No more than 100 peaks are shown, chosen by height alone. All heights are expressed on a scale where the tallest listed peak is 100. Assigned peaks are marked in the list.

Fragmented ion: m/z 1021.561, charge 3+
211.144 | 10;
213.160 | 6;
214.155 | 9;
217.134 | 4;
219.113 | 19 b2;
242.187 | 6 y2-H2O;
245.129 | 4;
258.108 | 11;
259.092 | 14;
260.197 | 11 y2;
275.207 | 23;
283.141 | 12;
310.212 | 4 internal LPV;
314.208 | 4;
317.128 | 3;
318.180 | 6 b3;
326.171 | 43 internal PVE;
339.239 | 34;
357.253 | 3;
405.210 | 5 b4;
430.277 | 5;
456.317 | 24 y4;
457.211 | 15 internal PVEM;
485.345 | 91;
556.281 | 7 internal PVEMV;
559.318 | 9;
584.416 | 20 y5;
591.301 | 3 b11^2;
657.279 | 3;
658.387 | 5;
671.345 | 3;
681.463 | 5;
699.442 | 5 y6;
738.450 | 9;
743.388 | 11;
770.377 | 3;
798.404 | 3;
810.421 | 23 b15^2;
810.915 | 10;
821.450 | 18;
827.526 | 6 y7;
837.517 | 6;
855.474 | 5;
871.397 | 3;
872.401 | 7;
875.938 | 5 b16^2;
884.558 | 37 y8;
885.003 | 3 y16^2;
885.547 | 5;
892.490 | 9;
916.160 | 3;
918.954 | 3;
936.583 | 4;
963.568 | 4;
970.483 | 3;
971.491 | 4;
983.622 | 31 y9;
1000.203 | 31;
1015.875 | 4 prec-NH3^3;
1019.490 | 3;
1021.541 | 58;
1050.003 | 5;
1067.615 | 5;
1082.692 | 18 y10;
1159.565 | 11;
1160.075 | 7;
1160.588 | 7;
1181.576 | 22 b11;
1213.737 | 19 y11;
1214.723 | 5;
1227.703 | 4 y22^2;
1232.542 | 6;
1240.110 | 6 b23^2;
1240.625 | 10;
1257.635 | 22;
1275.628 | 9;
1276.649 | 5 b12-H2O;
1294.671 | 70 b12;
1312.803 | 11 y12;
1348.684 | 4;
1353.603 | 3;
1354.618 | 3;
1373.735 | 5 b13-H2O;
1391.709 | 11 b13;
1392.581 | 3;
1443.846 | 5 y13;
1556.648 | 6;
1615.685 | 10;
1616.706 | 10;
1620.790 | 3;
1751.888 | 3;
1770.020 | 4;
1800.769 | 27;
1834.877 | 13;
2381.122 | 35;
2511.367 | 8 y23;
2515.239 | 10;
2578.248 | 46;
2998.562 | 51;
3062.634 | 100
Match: AFVSFGDKTVELPVEMVMVVGKDKPVIK
Conf.: 0.99
Elemental formula: C141H232N32O39S2; Intensity explained: 34%; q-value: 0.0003; Protein: Small ribosomal subunit protein eS4 (rps4e, A0A060HNA0); Organism: Nitrososphaera viennensis; Order not shown by the fragments: A1-F2, D7-E11, V14-E15, P25-V26, I27-K28

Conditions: The sample analysed here came from Nitrososphaera viennensis EN76. Recorded for this sample: strain: EN76; material: cells; treatment: copper limitation (TETA chelator); time: 13 days; extract: TRIzol protein extract. The proteins had been digested by trypsin. Data were collected on Q Exactive Plus. Fragment m/z values are singly charged equivalents where a charge could be assigned, and as recorded otherwise.